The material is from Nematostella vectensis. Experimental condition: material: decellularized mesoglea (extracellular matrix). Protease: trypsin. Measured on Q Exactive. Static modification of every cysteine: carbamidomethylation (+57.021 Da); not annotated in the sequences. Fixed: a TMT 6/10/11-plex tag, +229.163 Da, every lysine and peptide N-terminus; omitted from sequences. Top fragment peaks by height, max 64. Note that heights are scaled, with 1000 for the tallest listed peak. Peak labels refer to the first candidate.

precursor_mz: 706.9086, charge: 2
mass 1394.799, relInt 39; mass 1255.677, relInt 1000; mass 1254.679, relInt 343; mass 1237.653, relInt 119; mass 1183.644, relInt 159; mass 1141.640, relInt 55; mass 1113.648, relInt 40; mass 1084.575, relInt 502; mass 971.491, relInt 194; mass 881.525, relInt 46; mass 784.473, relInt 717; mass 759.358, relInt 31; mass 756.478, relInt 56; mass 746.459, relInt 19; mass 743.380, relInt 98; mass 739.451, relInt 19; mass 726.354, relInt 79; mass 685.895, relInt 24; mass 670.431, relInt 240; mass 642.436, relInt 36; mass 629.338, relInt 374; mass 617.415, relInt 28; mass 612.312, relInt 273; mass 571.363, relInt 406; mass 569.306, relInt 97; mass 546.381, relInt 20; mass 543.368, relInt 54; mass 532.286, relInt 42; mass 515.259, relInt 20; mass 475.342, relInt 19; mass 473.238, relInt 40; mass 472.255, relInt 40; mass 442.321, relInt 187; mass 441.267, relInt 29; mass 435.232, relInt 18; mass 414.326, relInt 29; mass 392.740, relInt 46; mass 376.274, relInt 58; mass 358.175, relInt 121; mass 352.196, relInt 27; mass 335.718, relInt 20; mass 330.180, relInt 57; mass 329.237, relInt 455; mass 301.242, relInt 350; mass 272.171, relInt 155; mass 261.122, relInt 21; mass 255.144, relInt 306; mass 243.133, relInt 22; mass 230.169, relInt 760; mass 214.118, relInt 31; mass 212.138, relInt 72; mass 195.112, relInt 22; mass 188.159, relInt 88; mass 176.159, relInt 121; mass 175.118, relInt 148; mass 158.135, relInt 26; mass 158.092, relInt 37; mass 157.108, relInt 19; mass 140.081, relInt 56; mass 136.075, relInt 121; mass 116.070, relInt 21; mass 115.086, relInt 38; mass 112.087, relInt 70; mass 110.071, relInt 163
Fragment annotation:
| m/z | ion |
|---|---|
| 175.118 | y1 |
| 272.171 | y2 |
| 435.232 | y3 |
| 532.286 | y4 |
| 629.338 | y5 |
| 743.380 | y6 |
| 971.491 | y8 |
| 1084.575 | y9 |
| 329.237 | b1 |
| 442.321 | b2 |
| 571.363 | b3 |
| 670.431 | b4 |
| 784.473 | b5 |
| 881.525 | b6 |
| 1141.640 | b8 |
| 157.108 | y1-H2O |
| 158.092 | y1-NH3 |
| 255.144 | y2-NH3 |
| 515.259 | y4-NH3 |
| 612.312 | y5-NH3 |
| 726.354 | y6-NH3 |
| 301.242 | a1 |
| 414.326 | a2 |
| 543.368 | a3 |
| 642.436 | a4 |
| 756.478 | a5 |
| 1113.648 | a8 |
| 195.112 | int. PP |
| 214.118 | int. VN |
| 243.133 | int. LE |
| 261.122 | int. PY |
| 358.175 | int. PPY |
| 112.087 | immonium R-NH3 |
| 136.075 | immonium Y |
| 230.169 | whole tag |
Peptide matches:
1. VLEVNPPYPR (prob. 0.99)
Elemental formula: C63[13C]4H106N15[15N]O17 | Error: +0.0 ppm | Share of listed intensity explained: 68% | Cleavages seen: 9 of 9 | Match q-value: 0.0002